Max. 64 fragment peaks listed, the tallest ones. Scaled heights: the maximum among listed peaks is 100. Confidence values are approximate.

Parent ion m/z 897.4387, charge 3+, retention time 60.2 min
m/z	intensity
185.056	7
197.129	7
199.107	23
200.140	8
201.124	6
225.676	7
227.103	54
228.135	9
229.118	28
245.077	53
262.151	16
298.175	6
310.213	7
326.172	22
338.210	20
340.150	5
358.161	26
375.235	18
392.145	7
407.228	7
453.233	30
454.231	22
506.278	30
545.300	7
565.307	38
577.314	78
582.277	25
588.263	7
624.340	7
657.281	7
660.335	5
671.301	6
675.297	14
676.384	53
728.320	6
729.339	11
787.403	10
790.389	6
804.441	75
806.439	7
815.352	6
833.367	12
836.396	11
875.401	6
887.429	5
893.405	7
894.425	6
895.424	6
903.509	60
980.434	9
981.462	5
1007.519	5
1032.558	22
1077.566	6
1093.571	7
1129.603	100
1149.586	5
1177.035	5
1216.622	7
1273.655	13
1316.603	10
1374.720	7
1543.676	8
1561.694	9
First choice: (pyro)-QIIDEFGTKEGDTGSPEVQVAMLSR - firm
Formula: C115H184N30O42S | Theoretical neutral mass: 2689.2905 Da | Mass error: +1.4 ppm | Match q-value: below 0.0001 | Protein: Small ribosomal subunit protein uS15 (rpsO, A0ABY6ICN3) | Protein's organism: Streptomyces peucetius | Order not shown by the fragments: Q1-I3, G7-T8, K9-D12, S24-R25
Matched peaks: a2 = 197.13, internal PE-CO = 199.11, internal VQ-CO = 200.14, internal LS = 201.12, internal PE = 227.10, internal VQ = 228.14, internal ID = 229.12, internal DE = 245.08, y2 = 262.15, a3 = 310.21, internal PEV = 326.17, b3 = 338.21, internal IDE-H2O = 340.15, internal IDE = 358.16, y3 = 375.24, internal DEF = 392.15, b4 = 453.23, internal PEVQ = 454.23, y4 = 506.28, y10^2 = 565.31, y5 = 577.31, b5 = 582.28, internal PEVQVA = 624.34, y6 = 676.38, b6 = 729.34, y7-NH3 = 787.40, y7 = 804.44, b8 = 887.43, y8 = 903.51, y9 = 1032.56, y10 = 1129.60, y22^2 = 1177.04, y11 = 1216.62, y12 = 1273.66, b12 = 1316.60, y13 = 1374.72, b15-H2O = 1543.68, b15 = 1561.69

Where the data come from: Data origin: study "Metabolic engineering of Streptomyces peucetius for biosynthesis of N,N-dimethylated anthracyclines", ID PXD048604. The origin of the sample is Streptomyces peucetius subsp. caesius. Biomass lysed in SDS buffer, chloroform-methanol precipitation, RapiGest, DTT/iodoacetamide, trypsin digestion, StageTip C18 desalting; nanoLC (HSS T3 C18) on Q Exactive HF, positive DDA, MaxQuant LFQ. Protease: trypsin. Measured on Q Exactive HF (HCD).